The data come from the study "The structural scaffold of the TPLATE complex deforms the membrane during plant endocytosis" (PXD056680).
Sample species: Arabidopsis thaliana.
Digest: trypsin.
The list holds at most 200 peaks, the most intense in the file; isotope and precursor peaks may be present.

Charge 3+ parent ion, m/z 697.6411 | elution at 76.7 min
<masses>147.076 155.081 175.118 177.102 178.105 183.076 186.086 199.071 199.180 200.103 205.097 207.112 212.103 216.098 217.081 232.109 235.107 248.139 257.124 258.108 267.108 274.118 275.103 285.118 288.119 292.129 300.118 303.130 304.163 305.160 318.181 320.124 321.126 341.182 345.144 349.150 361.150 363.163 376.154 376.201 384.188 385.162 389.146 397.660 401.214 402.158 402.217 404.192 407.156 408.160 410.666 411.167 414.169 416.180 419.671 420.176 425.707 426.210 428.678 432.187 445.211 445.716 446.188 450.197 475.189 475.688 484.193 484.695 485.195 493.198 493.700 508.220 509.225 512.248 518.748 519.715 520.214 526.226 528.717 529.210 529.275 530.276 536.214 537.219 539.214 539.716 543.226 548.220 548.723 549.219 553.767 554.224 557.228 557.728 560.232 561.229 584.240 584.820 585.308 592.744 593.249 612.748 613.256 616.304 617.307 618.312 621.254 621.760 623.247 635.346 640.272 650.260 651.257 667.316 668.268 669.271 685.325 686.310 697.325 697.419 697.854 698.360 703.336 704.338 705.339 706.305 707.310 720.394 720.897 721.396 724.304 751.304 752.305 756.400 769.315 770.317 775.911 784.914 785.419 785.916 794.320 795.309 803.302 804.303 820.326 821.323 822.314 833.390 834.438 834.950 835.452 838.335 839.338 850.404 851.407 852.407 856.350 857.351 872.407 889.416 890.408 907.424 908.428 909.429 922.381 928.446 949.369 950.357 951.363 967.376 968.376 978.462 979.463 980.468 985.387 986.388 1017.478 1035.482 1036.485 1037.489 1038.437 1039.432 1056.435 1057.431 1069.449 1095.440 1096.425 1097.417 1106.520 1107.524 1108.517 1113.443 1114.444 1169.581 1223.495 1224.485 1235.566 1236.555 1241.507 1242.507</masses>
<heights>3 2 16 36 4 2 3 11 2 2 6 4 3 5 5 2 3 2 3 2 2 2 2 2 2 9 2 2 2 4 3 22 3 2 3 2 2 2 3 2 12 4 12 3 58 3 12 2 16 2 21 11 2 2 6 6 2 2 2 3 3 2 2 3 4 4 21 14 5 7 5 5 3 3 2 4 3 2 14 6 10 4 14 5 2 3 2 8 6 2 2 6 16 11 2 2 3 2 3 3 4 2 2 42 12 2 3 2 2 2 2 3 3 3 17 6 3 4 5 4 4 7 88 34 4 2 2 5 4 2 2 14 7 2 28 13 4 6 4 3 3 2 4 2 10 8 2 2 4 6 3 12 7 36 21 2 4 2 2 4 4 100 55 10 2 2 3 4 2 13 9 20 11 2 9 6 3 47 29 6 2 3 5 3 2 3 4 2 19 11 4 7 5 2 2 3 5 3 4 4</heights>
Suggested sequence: [Carbamidomethyl]-FDSFNTSEAGAGFSSQPER
Confidence: 0.55
Other possibilities: FD[Carbamidomethyl]SFNTSEAGAGFSSQPER (prob. 0.15)
Neutral mass: 2089.901 Da
Ion assignments for the first candidate: 175.118 = y1+, 177.102 = a1+, 178.105 = a1+ iso1, 186.086 = internal GAG, 199.071 = internal SE-H2O, 200.103 = internal AGA, 205.097 = b1+, 207.112 = internal SF-CO, 216.098 = internal NT, 217.081 = internal SE, 235.107 = internal SF, 257.124 = internal AGAG, 258.108 = internal EAG, 285.118 = internal NTS-H2O, 288.119 = internal SEA, 292.129 = a2+, 303.130 = internal NTS, 304.163 = y2+, 320.124 = b2+, 321.126 = b2+ iso1, 349.150 = internal SFN, 363.163 = internal FNT, 384.188 = y3-NH3+, 389.146 = b3-H2O+, 401.214 = y3+, 402.217 = y3+ iso1, 407.156 = b3+, 408.160 = b3+ iso1, 425.707 = y7++, 426.210 = y7++ iso1, 445.211 = y8-H2O++, 445.716 = y8-H2O++ iso1, 450.197 = internal SFNT, 512.248 = y4-NH3+, 526.226 = a4+, 529.275 = y4+, 530.276 = y4+ iso1, 536.214 = b4-H2O+, 537.219 = b4-H2O+ iso1, 553.767 = y11++, 554.224 = b4+, 616.304 = y5+, 617.307 = y5+ iso1, 618.312 = y5+ iso2, 640.272 = a5+, 650.260 = b5-H2O+, 668.268 = b5+, 669.271 = b5+ iso1, 685.325 = y6-H2O+, 686.310 = y6-NH3+, 703.336 = y6+, 704.338 = y6+ iso1, 705.339 = y6+ iso2, 751.304 = b6-H2O+, 752.305 = b6-H2O+ iso1, 769.315 = b6+, 770.317 = b6+ iso1, 838.335 = b7-H2O+, 839.338 = b7-H2O+ iso1, 850.404 = y7+, 851.407 = y7+ iso1, 852.407 = y7+ iso2, 856.350 = b7+, 857.351 = b7+ iso1, 889.416 = y8-H2O+, 907.424 = y8+, 908.428 = y8+ iso1, 909.429 = y8+ iso2, 967.376 = b8-H2O+, 968.376 = b8-H2O+ iso1, 978.462 = y9+, 979.463 = y9+ iso1, 980.468 = y9+ iso2, 985.387 = b8+, 986.388 = b8+ iso1, 1017.478 = y10-H2O+, 1035.482 = y10+, 1036.485 = y10+ iso1, 1037.489 = y10+ iso2, 1056.435 = b9+, 1057.431 = b9+ iso1, 1095.440 = b10-H2O+, 1096.425 = b10-NH3+, 1106.520 = y11+, 1107.524 = y11+ iso1, 1113.443 = b10+, 1114.444 = b10+ iso1, 1223.495 = b12-H2O+, 1224.485 = b12-NH3+, 1235.566 = y12+, 1241.507 = b12+, 1242.507 = b12+ iso1